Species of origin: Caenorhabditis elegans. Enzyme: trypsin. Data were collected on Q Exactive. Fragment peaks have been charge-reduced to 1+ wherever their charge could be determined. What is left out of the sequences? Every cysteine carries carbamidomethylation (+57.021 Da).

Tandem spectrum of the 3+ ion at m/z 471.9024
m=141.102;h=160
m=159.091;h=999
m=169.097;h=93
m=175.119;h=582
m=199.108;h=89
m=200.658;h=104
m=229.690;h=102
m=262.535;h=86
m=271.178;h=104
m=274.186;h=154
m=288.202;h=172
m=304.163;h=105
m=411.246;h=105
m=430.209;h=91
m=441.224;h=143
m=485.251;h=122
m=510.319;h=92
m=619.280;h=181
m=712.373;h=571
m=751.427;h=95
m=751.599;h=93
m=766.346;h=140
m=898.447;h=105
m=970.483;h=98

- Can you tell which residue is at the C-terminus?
  Arginine, i.e. R.

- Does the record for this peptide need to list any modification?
  No, there is none to report.

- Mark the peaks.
  175.119: y1, 274.186: y2, 411.246: y3, 510.319: y4, 712.373: y6, 898.447: y7, 485.251: y8^2, 169.097: b2, 141.102: a2, 159.091: W immonium

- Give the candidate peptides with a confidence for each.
  APEFAWSDVHVR 99%

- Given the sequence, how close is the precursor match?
  Calculated m/z: 471.9018; error: +1.2 ppm.

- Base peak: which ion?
  The peak at m/z 159.091 is the ion W immonium, which here means the immonium ion of tryptophan.